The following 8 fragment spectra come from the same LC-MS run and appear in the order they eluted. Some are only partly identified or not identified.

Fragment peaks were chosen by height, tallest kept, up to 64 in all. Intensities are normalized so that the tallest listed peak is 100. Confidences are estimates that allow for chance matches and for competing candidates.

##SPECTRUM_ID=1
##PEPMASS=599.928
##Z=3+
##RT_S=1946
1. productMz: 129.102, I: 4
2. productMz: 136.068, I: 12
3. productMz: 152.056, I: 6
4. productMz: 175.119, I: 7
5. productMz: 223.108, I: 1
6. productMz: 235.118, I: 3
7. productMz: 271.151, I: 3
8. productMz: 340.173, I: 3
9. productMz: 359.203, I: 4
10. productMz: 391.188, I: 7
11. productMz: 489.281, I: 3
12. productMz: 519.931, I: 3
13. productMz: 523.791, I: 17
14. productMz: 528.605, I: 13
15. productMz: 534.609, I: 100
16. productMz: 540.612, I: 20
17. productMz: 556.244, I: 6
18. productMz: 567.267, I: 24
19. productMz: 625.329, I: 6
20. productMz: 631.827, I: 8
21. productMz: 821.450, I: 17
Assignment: RNS[Phospho]TDS[Phospho]RPVSVTYR
How sure: 0.98
Mods: phosphorylation on S3 and phosphorylation on S6
Order not shown by the fragments: R1-N2, S3-S6, P8-V9, S10-Y13
Identified fragments: prec-H3PO4+++ 567.267 | y9-H3PO4++ 523.791 | y7 821.450 | y11-H3PO4++ 631.827 | y1 175.119 | b5-H3PO4 556.244 | y5 625.329 | y8++ 489.281 | b2 271.151 | b3-H3PO4 340.173

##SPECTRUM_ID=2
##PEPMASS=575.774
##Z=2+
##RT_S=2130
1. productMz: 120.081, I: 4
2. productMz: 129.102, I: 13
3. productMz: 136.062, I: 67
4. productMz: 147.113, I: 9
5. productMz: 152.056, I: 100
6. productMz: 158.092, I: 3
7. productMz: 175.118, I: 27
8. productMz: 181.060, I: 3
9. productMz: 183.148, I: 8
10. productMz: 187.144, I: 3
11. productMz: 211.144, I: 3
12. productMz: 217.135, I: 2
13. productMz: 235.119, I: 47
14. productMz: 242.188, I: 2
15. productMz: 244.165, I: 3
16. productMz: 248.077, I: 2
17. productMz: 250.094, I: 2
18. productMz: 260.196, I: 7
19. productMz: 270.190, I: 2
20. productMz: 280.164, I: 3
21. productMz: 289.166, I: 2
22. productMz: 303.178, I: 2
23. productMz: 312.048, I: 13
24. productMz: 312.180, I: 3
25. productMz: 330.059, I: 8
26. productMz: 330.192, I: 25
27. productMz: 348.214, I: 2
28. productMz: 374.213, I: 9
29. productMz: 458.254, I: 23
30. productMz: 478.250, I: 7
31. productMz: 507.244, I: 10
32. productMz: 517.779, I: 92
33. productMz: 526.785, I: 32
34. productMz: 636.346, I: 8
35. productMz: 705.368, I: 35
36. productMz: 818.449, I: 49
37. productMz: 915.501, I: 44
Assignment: HPLS[Phospho]YVAQR
How sure: 0.99
Mods: phosphorylation on S4
Order not shown by the fragments: L3-S4, Y5-V6
Identified fragments: y7-H3PO4 818.449 | b2 235.119 | y8-H3PO4 915.501 | y6-H3PO4 705.368 | prec-H3PO4++ 526.785 | y1 175.118 | b3-H2O 330.192 | y8-H3PO4++ 458.254 | y8++ 507.244 | y3 374.213 | y5 636.346 | int. PL-CO 183.148 | int. PL 211.144 | y1-NH3 158.092 | y2 303.178

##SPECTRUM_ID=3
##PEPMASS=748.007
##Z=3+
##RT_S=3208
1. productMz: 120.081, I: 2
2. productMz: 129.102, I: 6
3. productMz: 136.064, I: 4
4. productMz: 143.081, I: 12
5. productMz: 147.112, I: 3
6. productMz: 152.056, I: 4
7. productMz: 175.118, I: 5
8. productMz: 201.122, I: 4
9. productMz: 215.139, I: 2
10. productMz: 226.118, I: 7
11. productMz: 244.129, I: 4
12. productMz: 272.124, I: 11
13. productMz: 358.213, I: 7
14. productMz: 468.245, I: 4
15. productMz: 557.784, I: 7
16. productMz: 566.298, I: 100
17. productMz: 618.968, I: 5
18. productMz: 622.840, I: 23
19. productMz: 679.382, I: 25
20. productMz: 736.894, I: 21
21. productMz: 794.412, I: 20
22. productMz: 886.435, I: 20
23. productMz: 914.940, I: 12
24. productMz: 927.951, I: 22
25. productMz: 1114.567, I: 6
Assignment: AAETS[Phospho]DDDLIPFGDRPTVSR
How sure: 0.90
Close rivals: AAET[Phospho]SDDDLIPFGDRPTVSR, probability 0.05
The peaks do not settle the modification site.
Mods: phosphorylation on S5
Order not shown by the fragments: T4-D6, P11-D14, R15-S19
Identified fragments for the first candidate: y10++ 566.298 | y12++ 679.382 | y11++ 622.840 | y13++ 736.894 | y14++ 794.412 | y16-H3PO4++ 886.435 | b2 143.081 | b3 272.124 | y6++ 358.213 | y10-NH3++ 557.784 | y10-NH3 1114.567 | y1 175.118 | a3 244.129 | int. TV 201.122 | immonium F 120.081

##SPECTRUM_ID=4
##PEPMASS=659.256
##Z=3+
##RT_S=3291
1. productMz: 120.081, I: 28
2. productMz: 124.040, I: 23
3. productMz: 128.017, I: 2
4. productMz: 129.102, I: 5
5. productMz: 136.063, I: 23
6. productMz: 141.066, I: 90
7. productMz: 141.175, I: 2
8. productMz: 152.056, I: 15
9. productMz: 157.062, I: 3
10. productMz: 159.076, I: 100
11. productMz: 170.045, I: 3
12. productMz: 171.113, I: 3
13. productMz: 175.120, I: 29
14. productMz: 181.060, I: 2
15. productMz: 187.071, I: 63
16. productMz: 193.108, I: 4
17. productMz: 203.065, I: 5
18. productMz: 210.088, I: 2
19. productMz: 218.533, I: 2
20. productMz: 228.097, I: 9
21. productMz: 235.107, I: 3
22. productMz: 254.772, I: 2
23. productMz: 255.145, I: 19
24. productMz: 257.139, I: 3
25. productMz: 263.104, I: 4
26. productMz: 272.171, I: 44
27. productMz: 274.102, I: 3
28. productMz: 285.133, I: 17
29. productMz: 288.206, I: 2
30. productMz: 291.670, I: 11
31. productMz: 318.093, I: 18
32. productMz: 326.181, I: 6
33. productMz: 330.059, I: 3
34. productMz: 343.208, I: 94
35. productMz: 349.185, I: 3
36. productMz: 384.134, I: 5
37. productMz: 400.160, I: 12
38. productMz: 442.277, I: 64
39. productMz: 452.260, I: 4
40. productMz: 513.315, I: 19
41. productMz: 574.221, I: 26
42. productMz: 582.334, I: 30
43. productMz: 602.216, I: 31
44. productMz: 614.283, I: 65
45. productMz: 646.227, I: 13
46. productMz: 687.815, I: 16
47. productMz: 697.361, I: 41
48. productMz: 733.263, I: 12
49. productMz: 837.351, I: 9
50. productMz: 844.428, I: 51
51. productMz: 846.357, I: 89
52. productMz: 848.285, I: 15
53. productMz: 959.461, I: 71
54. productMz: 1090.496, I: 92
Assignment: GESDDFHMDFDS[Phospho]AVAPR
How sure: 0.99
Mods: phosphorylation on S12
Order not shown by the fragments: G1-E2, D4-S12
Identified fragments: a2 159.076 | y3 343.208 | y10-H3PO4 1090.496 | y15-H3PO4++ 846.357 | y9-H3PO4 959.461 | y11-H3PO4++ 614.283 | y4 442.277 | b2 187.071 | y8-H3PO4 844.428 | y2 272.171 | y7-H3PO4 697.361 | y6-H3PO4 582.334 | y1 175.120 | immonium F 120.081 | y5 513.315 | y2-NH3 255.145 | int. SDD 318.093 | int. FH 285.133 | y12-H3PO4++ 687.815 | int. DFH 400.160 | y6-H3PO4++ 291.670 | y3-NH3 326.181 | int. SD 203.065 | int. HMD 384.134 | int. DF 263.104 | y7-H3PO4++ 349.185 | b3 274.102 | int. FH-CO 257.139 | int. AV 171.113 | int. DF-CO 235.107

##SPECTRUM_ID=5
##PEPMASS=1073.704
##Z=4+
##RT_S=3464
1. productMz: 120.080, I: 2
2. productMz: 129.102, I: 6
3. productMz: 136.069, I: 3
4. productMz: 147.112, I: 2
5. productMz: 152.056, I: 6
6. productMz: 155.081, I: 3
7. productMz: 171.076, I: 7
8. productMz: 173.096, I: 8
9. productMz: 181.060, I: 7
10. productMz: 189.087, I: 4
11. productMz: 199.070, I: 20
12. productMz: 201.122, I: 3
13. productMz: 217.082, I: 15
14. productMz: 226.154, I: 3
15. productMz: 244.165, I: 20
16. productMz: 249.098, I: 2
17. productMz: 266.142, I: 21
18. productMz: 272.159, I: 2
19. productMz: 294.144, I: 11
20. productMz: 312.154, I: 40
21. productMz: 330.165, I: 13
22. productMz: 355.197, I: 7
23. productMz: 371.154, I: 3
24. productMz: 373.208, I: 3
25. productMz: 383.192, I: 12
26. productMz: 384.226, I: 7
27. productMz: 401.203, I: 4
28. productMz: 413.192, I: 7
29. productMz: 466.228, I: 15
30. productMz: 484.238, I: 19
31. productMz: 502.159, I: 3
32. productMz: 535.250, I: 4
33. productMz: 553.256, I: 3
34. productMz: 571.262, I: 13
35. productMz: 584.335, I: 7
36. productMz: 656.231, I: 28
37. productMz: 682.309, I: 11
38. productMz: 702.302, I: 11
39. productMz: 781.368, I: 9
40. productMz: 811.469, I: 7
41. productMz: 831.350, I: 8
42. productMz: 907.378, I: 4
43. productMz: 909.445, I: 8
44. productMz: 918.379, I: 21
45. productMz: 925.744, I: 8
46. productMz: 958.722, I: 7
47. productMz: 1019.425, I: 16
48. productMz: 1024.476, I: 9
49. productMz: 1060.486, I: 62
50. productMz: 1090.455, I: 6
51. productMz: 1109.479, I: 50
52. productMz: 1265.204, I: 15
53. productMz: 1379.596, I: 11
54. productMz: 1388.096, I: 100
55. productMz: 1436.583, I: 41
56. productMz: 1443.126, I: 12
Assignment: ESLATSEMSAFHQPGPC[Carbamidomethyl]EDPSC[Carbamidomethyl]LTHGDYYDNLSLAS[Phospho]PK
How sure: 0.80
Close rivals: ESLATSEMSAFHQPGPC[Carbamidomethyl]EDPSC[Carbamidomethyl]LTHGDYYDNLS[Phospho]LASPK, probability 0.05
The peaks do not settle the modification site.
Identified fragments for the first candidate: y25-H3PO4++ 1388.096 | y19-H3PO4++ 1060.486 | y19++ 1109.479 | b3-H2O 312.154 | int. PGPC[Carbamidomethyl]ED 656.231 | b9-H2O 918.379 | y2 244.165 | b2-H2O 199.070 | b5-H2O 484.238 | b2 217.082 | b3 330.165 | b4-H2O 383.192 | y14-H3PO4++ 781.368 | y9 1024.476 | y8 909.445 | b8-H2O 831.350 | y6-H3PO4 584.335 | y8-H3PO4 811.469 | y4-H3PO4 384.226 | int. FHQ 413.192 | y1-H2O 129.102 | b17-NH3++ 907.378 | b4 401.203 | a2 189.087 | y2-H2O 226.154 | a4 373.208 | int. PC[Carbamidomethyl]ED 502.159 | int. PG 155.081 | int. SL 201.122 | immonium F 120.080 | y1 147.112 | int. SLA 272.159

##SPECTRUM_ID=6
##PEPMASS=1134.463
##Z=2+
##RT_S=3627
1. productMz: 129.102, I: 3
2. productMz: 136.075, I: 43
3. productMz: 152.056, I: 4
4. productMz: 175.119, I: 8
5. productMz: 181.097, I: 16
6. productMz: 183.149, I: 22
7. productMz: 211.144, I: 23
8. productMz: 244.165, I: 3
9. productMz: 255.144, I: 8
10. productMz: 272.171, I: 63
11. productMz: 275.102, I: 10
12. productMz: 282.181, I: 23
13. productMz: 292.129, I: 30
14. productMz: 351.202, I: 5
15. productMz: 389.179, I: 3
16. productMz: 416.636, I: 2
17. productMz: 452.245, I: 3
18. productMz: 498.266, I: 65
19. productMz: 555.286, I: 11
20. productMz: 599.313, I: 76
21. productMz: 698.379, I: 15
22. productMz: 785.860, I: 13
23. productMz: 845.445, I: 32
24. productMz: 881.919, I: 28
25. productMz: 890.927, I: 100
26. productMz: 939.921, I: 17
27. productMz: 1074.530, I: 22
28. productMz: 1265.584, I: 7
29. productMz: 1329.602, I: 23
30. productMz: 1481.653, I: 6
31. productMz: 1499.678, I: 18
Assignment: YQPLAS[Phospho]TAS[Phospho]DNDFVTPEPR
How sure: 0.65
Close rivals: YQPLAST[Phospho]AS[Phospho]DNDFVTPEPR, probability 0.25; YQPLAS[Phospho]T[Phospho]ASDNDFVTPEPR, probability 0.05
The peaks do not settle the modification site.
Identified fragments for the first candidate: y5 599.313 | y4 498.266 | y2 272.171 | immonium Y 136.075 | y7 845.445 | b2 292.129 | int. PL 211.144 | y12-H3PO4 1329.602 | int. PLA 282.181 | int. PL-CO 183.149 | y17-H3PO4++ 939.921 | y6 698.379 | b5-H2O 555.286 | b2-NH3 275.102 | y1 175.119 | y2-NH3 255.144 | b3 389.179

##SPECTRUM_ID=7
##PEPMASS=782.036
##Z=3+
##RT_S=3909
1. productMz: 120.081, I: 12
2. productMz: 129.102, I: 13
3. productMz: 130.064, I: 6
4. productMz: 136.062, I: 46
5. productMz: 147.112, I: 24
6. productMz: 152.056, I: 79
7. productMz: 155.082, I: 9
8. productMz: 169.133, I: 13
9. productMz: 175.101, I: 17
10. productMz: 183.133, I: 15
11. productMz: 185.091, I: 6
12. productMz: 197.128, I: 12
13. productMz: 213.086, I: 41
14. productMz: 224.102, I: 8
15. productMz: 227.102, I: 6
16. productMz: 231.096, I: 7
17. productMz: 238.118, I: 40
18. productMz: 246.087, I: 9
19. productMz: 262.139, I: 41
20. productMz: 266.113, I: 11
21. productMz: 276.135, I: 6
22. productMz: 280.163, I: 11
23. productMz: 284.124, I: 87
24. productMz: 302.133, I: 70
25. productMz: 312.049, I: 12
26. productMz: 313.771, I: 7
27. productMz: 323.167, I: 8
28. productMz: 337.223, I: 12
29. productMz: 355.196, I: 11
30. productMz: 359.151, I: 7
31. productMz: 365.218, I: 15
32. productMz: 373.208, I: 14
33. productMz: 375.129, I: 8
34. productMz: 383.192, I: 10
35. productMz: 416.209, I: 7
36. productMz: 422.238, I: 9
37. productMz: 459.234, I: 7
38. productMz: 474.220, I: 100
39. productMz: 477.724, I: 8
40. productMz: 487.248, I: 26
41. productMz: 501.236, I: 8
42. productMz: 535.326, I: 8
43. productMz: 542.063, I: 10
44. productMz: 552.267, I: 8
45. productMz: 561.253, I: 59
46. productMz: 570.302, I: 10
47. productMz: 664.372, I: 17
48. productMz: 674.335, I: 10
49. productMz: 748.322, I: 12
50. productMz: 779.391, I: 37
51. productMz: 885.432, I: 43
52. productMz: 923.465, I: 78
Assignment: ETAVPGPLGIEDIS[Phospho]PNLSPDDK
How sure: 0.90
Mods: phosphorylation on S14
Order not shown by the fragments: E1-T2, V4-S14, P15-N16, P19-D20
Identified fragments: y4 474.220 | b3-H2O 284.124 | y18-H3PO4++ 923.465 | b3 302.133 | y5 561.253 | y8 885.432 | b2-H2O 213.086 | y2 262.139 | y1 147.112 | int. PGPL 365.218 | int. VP-CO 169.133 | y1-H2O 129.102 | int. VP 197.128 | b4-H2O 383.192 | y6 674.335 | int. PG 155.082 | int. PGPLG 422.238 | y9-H3PO4++ 477.724 | int. PGPLGI 535.326 | b2 231.096 | y3-H2O 359.151 | int. SP 185.091

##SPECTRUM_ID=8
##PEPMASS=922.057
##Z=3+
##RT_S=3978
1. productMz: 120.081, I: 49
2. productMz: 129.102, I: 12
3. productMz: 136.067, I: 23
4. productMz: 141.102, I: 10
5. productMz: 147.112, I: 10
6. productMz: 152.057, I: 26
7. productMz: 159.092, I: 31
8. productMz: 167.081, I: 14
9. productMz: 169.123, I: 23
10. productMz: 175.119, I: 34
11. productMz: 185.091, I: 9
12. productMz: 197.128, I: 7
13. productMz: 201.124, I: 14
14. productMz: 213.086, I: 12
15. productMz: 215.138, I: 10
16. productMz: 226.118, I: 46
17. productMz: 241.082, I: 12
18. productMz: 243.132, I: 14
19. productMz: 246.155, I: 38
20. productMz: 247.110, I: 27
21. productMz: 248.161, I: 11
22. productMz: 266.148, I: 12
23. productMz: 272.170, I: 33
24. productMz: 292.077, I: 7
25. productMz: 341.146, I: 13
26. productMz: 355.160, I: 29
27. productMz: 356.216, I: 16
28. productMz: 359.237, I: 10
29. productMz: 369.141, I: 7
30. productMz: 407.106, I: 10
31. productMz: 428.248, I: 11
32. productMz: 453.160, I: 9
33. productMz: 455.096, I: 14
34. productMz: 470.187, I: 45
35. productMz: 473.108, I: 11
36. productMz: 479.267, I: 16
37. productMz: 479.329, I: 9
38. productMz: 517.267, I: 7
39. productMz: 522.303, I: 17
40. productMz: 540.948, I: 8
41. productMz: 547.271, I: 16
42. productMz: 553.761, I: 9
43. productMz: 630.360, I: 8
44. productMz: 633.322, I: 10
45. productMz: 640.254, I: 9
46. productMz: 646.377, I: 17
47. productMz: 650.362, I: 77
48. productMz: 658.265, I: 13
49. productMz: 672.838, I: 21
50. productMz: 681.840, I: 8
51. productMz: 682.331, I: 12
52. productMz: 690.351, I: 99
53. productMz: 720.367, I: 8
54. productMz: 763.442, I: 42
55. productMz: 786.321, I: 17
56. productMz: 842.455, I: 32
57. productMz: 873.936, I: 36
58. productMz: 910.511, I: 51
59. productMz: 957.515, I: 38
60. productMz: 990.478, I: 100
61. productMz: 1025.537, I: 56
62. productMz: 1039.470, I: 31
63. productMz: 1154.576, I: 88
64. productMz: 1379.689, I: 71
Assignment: AASES[Phospho]TEQEEGDAPQEDFIQYIAR
How sure: 0.40
Close rivals: AAS[Phospho]ESTEQEEGDAPQEDFIQYIAR, probability 0.35; AASEST[Phospho]EQEEGDAPQEDFIQYIAR, probability 0.25
The peaks do not settle the modification site.
Identified fragments for the first candidate: y11++ 690.351 | y9 1154.576 | y5 650.362 | y11 1379.689 | y8 1025.537 | y7 910.511 | immonium F 120.081 | int. PQ 226.118 | int. PQED 470.187 | y6 763.442 | y2 246.155 | y1 175.119 | int. PQE 355.160 | b8-H3PO4 786.321 | y4 522.303 | b7-H3PO4 658.265 | b4-H2O 341.146 | y3 359.237 | y11-NH3++ 681.840

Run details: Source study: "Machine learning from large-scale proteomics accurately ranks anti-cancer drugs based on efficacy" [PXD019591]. The sample originates from Homo sapiens. Recorded for this sample: material: cancer cell line. Digestion was done with trypsin. Mass spectrometer: Q Exactive Plus.